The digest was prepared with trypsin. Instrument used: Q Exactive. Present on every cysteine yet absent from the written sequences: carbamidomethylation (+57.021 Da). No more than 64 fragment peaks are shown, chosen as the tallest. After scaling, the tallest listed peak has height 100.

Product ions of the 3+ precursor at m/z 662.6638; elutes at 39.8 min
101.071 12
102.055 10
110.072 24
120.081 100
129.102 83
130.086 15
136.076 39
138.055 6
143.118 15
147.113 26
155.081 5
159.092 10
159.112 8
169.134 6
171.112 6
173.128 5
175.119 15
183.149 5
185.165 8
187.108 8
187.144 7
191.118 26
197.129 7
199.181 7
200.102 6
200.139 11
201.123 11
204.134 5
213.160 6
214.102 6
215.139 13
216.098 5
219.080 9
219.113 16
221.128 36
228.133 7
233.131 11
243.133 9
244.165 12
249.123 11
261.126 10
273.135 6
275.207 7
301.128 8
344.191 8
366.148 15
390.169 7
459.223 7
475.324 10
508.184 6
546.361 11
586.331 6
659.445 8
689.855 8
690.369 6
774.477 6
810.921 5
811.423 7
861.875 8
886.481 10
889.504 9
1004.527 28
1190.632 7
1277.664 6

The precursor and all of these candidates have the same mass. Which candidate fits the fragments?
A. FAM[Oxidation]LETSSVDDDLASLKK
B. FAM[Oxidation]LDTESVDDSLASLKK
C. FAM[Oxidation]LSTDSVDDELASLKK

A.

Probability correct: 99%
Identified fragments: imm(E) (102.055); imm(F) (120.081); y(1)-H2O (129.102); y(1)-NH3 (130.086); y(1) (147.113); a(2) (191.118); b(2) (219.113); y(2) (275.207); b(3) (366.148); int. M[Oxidation]LE (390.169); y(4) (475.324); y(5) (546.361); y(6) (659.445); y(13)++ (689.855); y(7) (774.477); y(15)++ (810.921); y(15)++ isotope (811.423); y(8) (889.504); y(9) (1004.527); y(11) (1190.632); y(12) (1277.664)